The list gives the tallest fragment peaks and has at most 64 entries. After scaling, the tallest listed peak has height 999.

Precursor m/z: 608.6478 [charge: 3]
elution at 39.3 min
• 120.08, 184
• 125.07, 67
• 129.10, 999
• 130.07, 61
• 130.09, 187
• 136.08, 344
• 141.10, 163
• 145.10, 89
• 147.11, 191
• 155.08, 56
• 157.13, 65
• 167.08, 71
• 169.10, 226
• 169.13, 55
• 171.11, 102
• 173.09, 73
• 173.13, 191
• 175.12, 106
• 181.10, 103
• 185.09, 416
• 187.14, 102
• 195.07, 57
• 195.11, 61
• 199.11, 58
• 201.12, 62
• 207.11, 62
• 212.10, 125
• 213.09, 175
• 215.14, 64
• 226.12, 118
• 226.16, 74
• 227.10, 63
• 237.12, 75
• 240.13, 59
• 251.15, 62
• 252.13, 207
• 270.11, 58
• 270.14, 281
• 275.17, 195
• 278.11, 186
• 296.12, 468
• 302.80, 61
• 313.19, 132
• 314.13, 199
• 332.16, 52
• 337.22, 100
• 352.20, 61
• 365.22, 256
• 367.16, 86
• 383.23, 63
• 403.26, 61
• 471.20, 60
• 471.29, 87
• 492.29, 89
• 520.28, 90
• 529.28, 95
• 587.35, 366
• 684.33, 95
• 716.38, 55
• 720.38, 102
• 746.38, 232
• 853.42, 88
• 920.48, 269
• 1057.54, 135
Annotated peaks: 147.11 y1 | 275.17 y3 | 403.26 y4 | 587.35 y6 | 716.38 y7 | 920.48 y9 | 1057.54 y10 | 529.28 y10++ | 720.38 y14++ | 213.09 b2 | 314.13 b3 | 129.10 y1-H2O | 130.09 y1-NH3 | 201.12 y2-NH3 | 195.07 b2-H2O | 296.12 b3-H2O | 367.16 b4-H2O | 185.09 a2 | 240.13 int(APA) | 252.13 int(PTA-H2O) | 270.14 int(PTA) | 313.19 int(PSK) | 352.20 int(TLH) | 383.23 int(PATL) | 520.28 int(PATLH) | 120.08 immonium F
Possible peptides:
1. DPTAPATLHGFEPSKGAK (prob. 99%)
Chemical formula: C81H126N22O26; Calculated monoisotopic mass: 1822.9214 Da; Precursor error: +0.1 ppm; Intensity explained: 56%; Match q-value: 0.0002; Measured neutral mass: 1822.922 Da; Stretches of unproven order: D1-P2, P5-L8, G10-F11, P13-S14, G16-A17

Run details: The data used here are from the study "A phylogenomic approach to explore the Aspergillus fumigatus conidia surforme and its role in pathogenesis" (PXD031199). Experimental condition: material: conidial surface peptides (trypsin shaving); medium: potato dextrose agar. Digestion of the proteins employed trypsin. MS/MS acquired on Q Exactive HF.